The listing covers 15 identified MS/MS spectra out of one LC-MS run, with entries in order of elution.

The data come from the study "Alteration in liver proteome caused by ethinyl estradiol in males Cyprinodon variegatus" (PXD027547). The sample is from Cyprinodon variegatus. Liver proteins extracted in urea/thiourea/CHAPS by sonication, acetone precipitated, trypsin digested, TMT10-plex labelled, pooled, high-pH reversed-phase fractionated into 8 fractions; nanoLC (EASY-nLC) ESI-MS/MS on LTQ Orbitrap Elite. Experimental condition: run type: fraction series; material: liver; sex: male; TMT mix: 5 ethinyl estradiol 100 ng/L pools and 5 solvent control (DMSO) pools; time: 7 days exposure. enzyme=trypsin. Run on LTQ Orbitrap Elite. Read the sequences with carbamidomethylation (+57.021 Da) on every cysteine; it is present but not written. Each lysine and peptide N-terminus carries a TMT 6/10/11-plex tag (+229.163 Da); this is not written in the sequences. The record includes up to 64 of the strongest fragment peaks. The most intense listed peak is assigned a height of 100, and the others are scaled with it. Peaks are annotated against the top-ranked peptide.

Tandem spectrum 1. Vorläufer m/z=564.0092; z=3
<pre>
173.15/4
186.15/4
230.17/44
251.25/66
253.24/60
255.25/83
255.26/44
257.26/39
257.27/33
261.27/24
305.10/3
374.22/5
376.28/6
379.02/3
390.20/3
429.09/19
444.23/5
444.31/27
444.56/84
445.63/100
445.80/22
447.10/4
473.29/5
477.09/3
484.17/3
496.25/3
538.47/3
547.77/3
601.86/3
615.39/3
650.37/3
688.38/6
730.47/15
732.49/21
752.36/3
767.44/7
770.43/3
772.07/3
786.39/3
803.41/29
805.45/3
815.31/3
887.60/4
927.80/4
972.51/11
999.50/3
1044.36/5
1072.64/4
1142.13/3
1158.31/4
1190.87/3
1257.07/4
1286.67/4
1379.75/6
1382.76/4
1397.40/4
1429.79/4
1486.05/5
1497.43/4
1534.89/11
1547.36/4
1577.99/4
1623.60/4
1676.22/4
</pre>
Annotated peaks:
tag ion	230.17
b6	803.41
y4^2	444.31
y1	376.28
b5	688.38
b2	374.22
b3	473.29
y4	887.60
b6-17	786.39
Hits:
#1 GSVTNDPGKK, probability 0.90
Calculated mass: 1689.0030 Da; Intensity explained: 14%

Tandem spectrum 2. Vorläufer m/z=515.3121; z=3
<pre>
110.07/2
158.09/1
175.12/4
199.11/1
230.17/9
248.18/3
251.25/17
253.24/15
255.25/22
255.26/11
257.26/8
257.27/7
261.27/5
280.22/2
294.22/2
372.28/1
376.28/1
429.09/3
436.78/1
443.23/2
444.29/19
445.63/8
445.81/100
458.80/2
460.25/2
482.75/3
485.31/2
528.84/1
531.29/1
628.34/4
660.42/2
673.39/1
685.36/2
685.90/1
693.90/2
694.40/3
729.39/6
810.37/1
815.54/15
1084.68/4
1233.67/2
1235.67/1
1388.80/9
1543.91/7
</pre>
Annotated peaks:
b3	815.54
tag ion	230.17
y7	729.39
y1	175.12
y6	628.34
b6	1084.68
b4^2	458.80
y4-17	443.23
y4	460.25
b1^2	294.22
y5	531.29
y1-17	158.09
Hits:
#1 KLDTPAPTSR, probability 0.90
Calculated mass: 1542.9135 Da; Intensity explained: 16%

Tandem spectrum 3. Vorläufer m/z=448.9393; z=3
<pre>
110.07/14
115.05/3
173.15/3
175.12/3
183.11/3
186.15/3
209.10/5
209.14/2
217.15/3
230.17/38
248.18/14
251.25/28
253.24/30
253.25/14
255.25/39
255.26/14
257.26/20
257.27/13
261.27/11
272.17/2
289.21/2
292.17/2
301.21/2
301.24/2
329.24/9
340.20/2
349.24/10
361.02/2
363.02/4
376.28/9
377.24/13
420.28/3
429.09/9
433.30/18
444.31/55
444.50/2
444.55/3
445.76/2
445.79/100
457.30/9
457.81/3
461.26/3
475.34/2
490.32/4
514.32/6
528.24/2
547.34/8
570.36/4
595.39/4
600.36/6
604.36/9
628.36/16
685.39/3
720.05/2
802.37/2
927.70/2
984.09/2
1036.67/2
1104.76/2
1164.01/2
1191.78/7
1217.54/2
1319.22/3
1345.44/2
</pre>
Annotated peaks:
tag ion	230.17
y2	433.30
b4	628.36
b2	457.30
y5	604.36
y1	376.28
b1	329.24
y4	547.34
b3	514.32
a4	600.36
y3	490.32
y2^2	217.15
a1	301.24
Hits:
#1 VQGNLGGGGK, probability 0.90
Calculated mass: 1343.7927 Da; Intensity explained: 22%

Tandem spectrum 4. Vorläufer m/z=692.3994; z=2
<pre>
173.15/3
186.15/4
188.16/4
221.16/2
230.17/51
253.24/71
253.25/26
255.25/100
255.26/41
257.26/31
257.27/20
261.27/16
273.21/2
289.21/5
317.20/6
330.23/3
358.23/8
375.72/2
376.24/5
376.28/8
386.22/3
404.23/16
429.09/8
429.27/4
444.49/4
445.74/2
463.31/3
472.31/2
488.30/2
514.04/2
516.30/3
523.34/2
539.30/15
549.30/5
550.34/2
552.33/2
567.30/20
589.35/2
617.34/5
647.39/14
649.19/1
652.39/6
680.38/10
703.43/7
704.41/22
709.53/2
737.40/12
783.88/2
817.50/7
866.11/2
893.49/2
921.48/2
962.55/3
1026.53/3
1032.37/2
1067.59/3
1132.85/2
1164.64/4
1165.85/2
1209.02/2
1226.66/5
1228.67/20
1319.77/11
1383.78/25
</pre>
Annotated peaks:
tag ion	230.17
parent	1383.78
y5	704.41
b3	567.30
b2	404.23
a3	539.30
y4	647.39
b5	737.40
b4	680.38
y1	376.28
y6	817.50
b1	317.20
a4	652.39
a1	289.21
a2	376.24
y2	463.31
y7-18	962.55
b2-18	386.22
y8	1067.59
y3	550.34
b7	921.48
a7	893.49
Hits:
#1 SSYLGPSSK, probability 0.99
Calculated mass: 1382.7811 Da; Intensity explained: 35%

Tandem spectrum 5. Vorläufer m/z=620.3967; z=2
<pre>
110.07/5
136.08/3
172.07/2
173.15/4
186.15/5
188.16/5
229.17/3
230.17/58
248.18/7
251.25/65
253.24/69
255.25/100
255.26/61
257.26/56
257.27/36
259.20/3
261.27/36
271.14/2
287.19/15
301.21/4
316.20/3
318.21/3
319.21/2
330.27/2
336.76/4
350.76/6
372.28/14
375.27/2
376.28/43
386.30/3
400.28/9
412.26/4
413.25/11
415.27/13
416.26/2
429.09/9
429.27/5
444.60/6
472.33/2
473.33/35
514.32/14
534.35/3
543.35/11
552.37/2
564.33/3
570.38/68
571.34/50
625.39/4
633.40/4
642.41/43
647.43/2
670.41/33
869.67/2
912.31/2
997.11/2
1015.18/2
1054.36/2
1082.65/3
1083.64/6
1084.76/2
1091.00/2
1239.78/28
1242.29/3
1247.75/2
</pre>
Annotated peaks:
y3	570.38
tag ion	230.17
b4	571.34
a5	642.41
y1	376.28
y2	473.33
b5	670.41
parent	1239.78
b1	287.19
b3	514.32
a2	372.28
a4	543.35
b2	400.28
a1	259.20
y3-18	552.37
int. NGV	271.14
Hits:
#1 GINGVPPK, probability 0.99
Calculated mass: 1238.7753 Da; Intensity explained: 42%

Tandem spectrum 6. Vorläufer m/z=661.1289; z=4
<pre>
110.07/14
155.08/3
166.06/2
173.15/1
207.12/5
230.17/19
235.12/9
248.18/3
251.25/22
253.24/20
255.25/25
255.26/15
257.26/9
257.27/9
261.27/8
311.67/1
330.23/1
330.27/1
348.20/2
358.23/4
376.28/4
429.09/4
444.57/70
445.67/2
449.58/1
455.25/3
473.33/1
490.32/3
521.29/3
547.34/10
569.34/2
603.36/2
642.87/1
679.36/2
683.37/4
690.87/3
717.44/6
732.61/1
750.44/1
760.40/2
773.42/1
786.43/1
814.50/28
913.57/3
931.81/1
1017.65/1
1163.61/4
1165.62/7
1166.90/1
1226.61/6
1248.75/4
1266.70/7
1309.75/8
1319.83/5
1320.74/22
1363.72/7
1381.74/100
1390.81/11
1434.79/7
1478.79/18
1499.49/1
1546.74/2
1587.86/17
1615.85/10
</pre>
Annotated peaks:
b8	1381.74
y6	814.50
tag ion	230.17
b9	1478.79
a10	1587.86
immonium H	110.07
b10	1615.85
y3	547.34
b8-18	1363.72
b7	1266.70
y5	717.44
b1	358.23
y1	376.28
b2	521.29
y7	913.57
y2	490.32
int. PHI	348.20
b4	679.36
b6^2	569.34
a1	330.23
Hits:
#1 QYTGTKEDPHIVPGIGNK, probability 0.99
Calculated mass: 2640.4844 Da; Intensity explained: 45%

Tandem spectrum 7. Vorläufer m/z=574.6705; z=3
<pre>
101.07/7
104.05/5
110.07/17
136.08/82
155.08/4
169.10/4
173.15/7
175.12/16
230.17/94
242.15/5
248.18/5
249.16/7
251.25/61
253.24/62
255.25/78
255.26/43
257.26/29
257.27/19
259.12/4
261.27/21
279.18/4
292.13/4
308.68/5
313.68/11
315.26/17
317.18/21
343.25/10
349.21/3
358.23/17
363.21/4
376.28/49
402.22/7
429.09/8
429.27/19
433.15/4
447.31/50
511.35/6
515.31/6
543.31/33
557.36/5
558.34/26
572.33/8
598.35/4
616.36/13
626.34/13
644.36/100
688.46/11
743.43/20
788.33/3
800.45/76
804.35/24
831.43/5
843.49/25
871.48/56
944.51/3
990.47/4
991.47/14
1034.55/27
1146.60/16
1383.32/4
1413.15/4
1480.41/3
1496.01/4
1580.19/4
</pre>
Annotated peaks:
b4	644.36
tag ion	230.17
immonium Y	136.08
b6	800.45
b7	871.48
y2	447.31
y1	376.28
b3	543.31
b8	1034.55
y3-17	558.34
a7	843.49
b5	743.43
b2	429.27
b1	358.23
a4	616.36
b4-18	626.34
y4	688.46
immonium Q	101.07
a3	515.31
int. IQ	242.15
y3-18	557.36
int. GAY	292.13
Hits:
#1 QANTVGAYIQAK, probability 0.99
Calculated mass: 1720.9878 Da; Intensity explained: 56%

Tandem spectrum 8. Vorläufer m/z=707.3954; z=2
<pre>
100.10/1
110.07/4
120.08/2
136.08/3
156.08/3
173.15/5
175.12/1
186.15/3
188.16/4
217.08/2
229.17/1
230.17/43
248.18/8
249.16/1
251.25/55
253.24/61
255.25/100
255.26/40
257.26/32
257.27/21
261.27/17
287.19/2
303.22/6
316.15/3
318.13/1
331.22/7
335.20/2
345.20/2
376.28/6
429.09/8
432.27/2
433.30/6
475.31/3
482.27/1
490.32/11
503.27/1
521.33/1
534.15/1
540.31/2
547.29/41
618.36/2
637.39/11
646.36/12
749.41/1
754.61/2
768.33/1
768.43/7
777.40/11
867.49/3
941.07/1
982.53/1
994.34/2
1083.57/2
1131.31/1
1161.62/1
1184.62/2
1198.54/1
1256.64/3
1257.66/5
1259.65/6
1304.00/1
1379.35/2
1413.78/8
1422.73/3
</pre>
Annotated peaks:
tag ion	230.17
b3	547.29
b4	646.36
y4	637.39
b5	777.40
y3	490.32
parent	1413.78
b1	331.22
y5	768.43
a1	303.22
y1	376.28
y2	433.30
y6	867.49
int. TDV	316.15
immonium F	120.08
a4	618.36
y8	1083.57
b2	432.27
a5	749.41
y7	982.53
Hits:
#1 TTDVMFGGK, probability 0.99
Calculated mass: 1412.7739 Da; Intensity explained: 31%

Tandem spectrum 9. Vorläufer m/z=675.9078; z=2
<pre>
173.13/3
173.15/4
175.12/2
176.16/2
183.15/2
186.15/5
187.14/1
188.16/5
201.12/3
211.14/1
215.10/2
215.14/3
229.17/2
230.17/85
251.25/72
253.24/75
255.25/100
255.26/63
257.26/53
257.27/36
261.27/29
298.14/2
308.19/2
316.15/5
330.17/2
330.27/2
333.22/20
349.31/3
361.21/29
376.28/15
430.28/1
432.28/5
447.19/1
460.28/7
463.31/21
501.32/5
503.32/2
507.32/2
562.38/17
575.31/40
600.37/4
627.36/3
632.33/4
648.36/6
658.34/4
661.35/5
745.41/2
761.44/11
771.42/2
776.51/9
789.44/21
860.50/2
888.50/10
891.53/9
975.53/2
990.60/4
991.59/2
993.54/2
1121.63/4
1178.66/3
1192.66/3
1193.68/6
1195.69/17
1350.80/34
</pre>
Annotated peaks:
tag ion	230.17
b3	575.31
parent	1350.80
b1	361.21
y2	463.31
b5	789.44
a1	333.22
y3	562.38
y1	376.28
a5	761.44
b6	888.50
y6	891.53
y5	776.51
b2	460.28
a2	432.28
int. VDT	316.15
y7	990.60
b4-18	658.34
b5-18	771.42
int. VDT-18	298.14
int. DTI	330.17
b7	975.53
Hits:
#1 MVDTIVSK, probability 0.99
Calculated mass: 1349.7994 Da; Intensity explained: 40%

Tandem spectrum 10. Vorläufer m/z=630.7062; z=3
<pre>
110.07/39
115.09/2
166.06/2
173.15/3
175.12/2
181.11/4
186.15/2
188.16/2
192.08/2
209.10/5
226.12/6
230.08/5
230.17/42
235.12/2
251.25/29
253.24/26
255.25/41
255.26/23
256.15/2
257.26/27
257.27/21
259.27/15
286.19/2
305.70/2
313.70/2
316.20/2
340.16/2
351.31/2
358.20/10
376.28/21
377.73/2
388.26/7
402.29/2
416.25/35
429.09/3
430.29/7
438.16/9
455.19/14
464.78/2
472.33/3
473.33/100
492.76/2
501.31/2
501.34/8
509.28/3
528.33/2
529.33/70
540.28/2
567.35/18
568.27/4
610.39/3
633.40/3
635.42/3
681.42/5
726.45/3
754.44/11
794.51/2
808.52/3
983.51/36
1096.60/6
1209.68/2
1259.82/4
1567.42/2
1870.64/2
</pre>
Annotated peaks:
y2	473.33
b2	529.33
tag ion	230.17
immonium H	110.07
b6	983.51
b1	416.25
y1	376.28
int. PQND	455.19
b4	754.44
a2	501.34
a1	388.26
b7	1096.60
int. PQ	226.12
y4	681.42
int. AH	209.10
int. ND	230.08
int. AH-28	181.11
int. PQNDL	568.27
y3	610.39
a4	726.45
int. HP	235.12
y3^2	305.70
int. PQN	340.16
b8	1209.68
y5	794.51
Hits:
#1 WLPQNDLLAHPK, probability 0.99
Calculated mass: 1889.0929 Da; Intensity explained: 60%

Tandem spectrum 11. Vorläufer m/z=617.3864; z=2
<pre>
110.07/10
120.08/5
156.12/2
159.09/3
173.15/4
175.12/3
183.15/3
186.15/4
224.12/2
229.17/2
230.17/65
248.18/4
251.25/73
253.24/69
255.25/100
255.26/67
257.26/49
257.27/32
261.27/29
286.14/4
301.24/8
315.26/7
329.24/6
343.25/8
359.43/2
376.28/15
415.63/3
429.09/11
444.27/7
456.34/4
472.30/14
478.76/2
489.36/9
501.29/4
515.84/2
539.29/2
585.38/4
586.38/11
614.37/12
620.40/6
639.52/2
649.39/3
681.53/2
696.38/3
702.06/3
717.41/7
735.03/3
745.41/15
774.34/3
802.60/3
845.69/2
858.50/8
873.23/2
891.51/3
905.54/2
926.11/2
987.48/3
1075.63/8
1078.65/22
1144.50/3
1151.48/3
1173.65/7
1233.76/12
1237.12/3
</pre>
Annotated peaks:
tag ion	230.17
b5	745.41
y1	376.28
parent	1233.76
b4	614.37
a4	586.38
y2	489.36
b6	858.50
a1	301.24
a5	717.41
b2	444.27
b1	329.24
y3	620.40
b3	501.29
y6	905.54
Hits:
#1 VDGLMLK, probability 0.90
Calculated mass: 1232.7568 Da; Intensity explained: 24%

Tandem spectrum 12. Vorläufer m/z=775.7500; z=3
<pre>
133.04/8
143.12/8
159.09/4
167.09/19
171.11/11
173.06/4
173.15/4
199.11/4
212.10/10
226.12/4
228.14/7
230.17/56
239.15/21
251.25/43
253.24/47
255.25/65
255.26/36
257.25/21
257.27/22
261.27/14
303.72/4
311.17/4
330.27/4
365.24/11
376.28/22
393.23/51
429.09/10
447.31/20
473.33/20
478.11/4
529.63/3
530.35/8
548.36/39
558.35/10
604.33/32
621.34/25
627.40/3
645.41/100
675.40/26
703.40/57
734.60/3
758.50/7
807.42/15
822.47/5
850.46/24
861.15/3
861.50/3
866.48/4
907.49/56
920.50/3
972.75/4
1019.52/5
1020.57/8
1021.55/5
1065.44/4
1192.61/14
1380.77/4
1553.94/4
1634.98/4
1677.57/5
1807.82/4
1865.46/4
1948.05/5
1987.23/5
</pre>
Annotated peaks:
y4	645.41
b4	703.40
tag ion	230.17
b6	907.49
b1	393.23
y3	548.36
b3	604.33
a4	675.40
b5	850.46
y1	376.28
y2	447.31
b9	1192.61
a1	365.24
int. GI	171.11
int. PN	212.10
y3-18	530.35
immonium C(cam)	133.04
int. GI-28	143.12
b7	1020.57
y5	758.50
int. NL	228.14
a5	822.47
int. PT	199.11
int. PNV	311.17
int. GD	173.06
y4-18	627.40
Hits:
#1 YPNVFGIGDCTNLPTAK, probability 0.99
Calculated mass: 2324.2240 Da; Intensity explained: 56%

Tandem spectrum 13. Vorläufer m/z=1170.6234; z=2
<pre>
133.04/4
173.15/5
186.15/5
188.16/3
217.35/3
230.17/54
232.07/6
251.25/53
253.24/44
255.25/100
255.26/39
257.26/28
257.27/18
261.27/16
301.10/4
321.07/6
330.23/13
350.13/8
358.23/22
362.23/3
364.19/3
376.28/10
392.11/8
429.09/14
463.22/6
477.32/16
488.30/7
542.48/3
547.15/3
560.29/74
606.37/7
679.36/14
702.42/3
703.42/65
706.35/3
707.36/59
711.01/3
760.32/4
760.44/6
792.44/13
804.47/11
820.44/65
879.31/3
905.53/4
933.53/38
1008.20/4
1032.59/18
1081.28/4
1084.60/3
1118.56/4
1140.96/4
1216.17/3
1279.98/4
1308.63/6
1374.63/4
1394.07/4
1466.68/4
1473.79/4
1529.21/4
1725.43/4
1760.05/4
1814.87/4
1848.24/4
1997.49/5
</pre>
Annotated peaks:
b3	560.29
b5	820.44
y4	703.42
b4	707.36
tag ion	230.17
b6	933.53
b1	358.23
b7	1032.59
y2	477.32
a4	679.36
a5	792.44
a1	330.23
y5	804.47
y1	376.28
int. SDF	350.13
int. CCA	392.11
y3	606.37
int. CC	321.07
int. CA	232.07
int. SDFL	463.22
a6	905.53
immonium C(cam)	133.04
Hits:
#1 QSDFLLVCCALTPETK, probability 0.99
Calculated mass: 2339.2271 Da; Intensity explained: 54%

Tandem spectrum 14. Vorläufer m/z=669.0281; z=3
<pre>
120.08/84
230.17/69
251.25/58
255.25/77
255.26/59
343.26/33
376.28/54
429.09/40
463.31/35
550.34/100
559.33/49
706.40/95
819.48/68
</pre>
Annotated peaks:
y3	550.34
b4	706.40
immonium F	120.08
tag ion	230.17
b5	819.48
y1	376.28
b3	559.33
y2	463.31
b1	343.26
Hits:
#1 LESFLFSCELSSK, probability 0.99
Calculated mass: 2004.0644 Da; Intensity explained: 72%

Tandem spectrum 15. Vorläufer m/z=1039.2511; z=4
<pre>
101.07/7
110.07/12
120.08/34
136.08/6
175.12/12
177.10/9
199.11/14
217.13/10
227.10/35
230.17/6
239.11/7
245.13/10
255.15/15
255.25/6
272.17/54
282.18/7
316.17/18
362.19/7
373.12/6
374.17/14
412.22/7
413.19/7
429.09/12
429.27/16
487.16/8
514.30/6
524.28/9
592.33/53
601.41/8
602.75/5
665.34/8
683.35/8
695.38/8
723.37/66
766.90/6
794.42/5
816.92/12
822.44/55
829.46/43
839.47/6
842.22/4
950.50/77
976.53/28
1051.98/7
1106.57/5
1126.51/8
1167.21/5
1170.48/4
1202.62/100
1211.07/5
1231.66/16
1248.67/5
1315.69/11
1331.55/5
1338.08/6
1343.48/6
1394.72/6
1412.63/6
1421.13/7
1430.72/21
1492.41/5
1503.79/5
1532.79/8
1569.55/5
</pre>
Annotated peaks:
y10	1202.62
b6	950.50
b4	723.37
b5	822.44
y2	272.17
b3	592.33
y7	829.46
int. PE	227.10
immonium F	120.08
y8	976.53
y12	1430.72
int. PFA	316.17
b9	1231.66
b2	429.27
y2-17	255.15
int. PEF	374.17
int. TP	199.11
b12^2	816.92
y1	175.12
immonium H	110.07
y11	1315.69
int. FP	245.13
int. FP-28	217.13
int. PLAYHT	683.35
int. PDCN	487.16
a4	695.38
immonium Q	101.07
int. HT	239.11
int. PLA	282.18
int. PDC	373.12
y4	514.30
immonium Y	136.08
tag ion	230.17
Hits:
#1 AQYMVQPLAYHTPDCNCQGFIDLPEFPFALEPR, probability 0.99
Calculated mass: 4152.9739 Da; Intensity explained: 80%